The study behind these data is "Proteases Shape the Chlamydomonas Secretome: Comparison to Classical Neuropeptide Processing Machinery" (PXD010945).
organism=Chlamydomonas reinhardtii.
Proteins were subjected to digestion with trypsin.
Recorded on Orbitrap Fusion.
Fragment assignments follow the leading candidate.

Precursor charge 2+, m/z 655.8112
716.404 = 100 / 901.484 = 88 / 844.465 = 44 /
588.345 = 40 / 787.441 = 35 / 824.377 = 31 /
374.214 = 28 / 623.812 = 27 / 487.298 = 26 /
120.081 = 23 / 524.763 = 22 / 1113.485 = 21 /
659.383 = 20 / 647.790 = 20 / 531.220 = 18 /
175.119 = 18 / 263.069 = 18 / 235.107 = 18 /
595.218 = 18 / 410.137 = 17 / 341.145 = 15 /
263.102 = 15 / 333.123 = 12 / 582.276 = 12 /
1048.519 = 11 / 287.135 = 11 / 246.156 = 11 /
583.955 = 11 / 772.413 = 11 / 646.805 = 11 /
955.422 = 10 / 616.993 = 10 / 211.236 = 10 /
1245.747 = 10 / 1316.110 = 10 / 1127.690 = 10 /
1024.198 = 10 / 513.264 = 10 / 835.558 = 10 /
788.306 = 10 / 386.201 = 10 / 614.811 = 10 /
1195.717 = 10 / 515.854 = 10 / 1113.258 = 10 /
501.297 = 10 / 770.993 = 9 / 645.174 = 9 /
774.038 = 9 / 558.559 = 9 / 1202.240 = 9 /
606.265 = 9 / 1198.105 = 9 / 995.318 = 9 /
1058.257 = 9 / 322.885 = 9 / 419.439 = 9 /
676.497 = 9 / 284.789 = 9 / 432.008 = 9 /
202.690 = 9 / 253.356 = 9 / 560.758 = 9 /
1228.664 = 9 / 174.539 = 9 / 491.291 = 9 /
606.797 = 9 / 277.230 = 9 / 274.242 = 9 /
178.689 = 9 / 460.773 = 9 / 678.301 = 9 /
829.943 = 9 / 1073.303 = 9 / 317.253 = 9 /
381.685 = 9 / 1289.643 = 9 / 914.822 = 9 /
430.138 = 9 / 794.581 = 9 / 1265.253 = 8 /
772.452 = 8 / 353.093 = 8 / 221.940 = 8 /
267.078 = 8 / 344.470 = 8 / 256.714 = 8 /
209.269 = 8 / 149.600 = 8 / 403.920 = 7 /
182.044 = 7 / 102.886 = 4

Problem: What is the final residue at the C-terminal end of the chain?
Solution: R, arginine.

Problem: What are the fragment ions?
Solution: 175.12 y1 | 246.16 y2 | 374.21 y4 | 487.30 y5 | 588.35 y6 | 659.38 y7 | 716.40 y8 | 787.44 y9 | 844.47 y10 | 901.48 y11 | 1048.52 y12 | 524.76 y12 2+ | 582.28 y13 2+ | 263.10 b2 | 410.14 b3 | 595.22 b6 | 531.22 b6-CH4SO | 235.11 a2 | 623.81 precursor-CH4SO 2+ | 646.81 precursor-H2O 2+ | 263.07 int(DM(ox)) | 333.12 int(M(ox)GGA) | 120.08 F immonium

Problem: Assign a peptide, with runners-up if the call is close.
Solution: {"FDM(ox)GGAGATLGAAR": 0.99}

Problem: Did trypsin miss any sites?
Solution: No.

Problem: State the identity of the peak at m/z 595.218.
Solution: The signal at m/z 595.218 is annotated b6: the first 6 residues (FDMGGA), charge 1+.

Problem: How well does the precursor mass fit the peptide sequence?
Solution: Theoretical m/z 655.8115; mass error -0.5 ppm.

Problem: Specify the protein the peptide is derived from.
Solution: Cytosol aminopeptidase domain-containing protein (CHLRE_01g007700v5, A0A2K3E592), residues 403 to 416.